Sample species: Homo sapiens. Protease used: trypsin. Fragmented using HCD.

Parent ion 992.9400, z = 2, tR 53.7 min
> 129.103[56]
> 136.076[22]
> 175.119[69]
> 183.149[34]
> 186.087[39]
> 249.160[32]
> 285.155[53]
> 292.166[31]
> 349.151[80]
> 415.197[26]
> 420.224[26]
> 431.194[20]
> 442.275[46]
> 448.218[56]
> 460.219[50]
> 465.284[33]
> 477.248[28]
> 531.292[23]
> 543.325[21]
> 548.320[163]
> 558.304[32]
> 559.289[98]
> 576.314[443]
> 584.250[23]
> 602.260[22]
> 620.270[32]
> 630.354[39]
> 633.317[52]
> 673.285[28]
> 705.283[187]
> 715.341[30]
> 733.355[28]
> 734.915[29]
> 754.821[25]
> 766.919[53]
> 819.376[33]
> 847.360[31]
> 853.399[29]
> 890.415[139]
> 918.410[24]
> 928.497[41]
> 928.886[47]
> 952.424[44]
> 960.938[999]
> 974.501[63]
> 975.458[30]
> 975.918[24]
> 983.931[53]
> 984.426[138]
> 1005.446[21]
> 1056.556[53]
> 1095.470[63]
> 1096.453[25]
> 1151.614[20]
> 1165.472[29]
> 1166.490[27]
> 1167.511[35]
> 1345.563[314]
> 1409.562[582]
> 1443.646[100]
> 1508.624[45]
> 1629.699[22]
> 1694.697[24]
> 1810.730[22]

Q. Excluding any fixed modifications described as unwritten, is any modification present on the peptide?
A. Yes, the peptide has oxidation on M7, carbamidomethylation on C8 and carbamidomethylation on C14.

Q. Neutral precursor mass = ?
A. 1983.865 Da, which is the difference m/z − 1.00728 multiplied by 2.

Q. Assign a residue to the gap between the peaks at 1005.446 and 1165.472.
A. Here the gap is 160.026, a match for cysteine (C) with carbamidomethylation with its residue mass of 160.031.

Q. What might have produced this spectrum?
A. KYGQVPM[+15.9949]C[+57.0215]DAGEQC[+57.0215]AVR (confident, 99%)

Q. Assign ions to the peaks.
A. {"imm. Y": 136.076, "y1": 175.119, "internal GQ": 186.087, "internal GQV": 285.155, "b2": 292.166, "internal YGQ": 349.151, "internal YGQV": 448.218, "b4-NH3": 460.219, "b4": 477.248, "a5": 548.320, "b5-H2O": 558.304, "b5-NH3": 559.289, "b5": 576.314, "y5": 633.317, "y12-CH4SO++": 673.285, "y12++": 705.283, "y13++": 754.821, "y7": 819.376, "y15++": 847.360, "y8": 890.415, "y16++": 928.886, "p-CH4SO++": 960.938, "p-H2O++": 983.931, "p-NH3++": 984.426, "y9": 1005.446, "b9": 1095.470, "y10": 1165.472, "b10": 1166.490, "y12-CH4SO": 1345.563, "y12": 1409.562, "y13": 1508.624, "b16": 1810.730}

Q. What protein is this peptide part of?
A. Cocaine- and amphetamine-regulated transcript protein (CARTPT, Q16568), residues 75 to 91.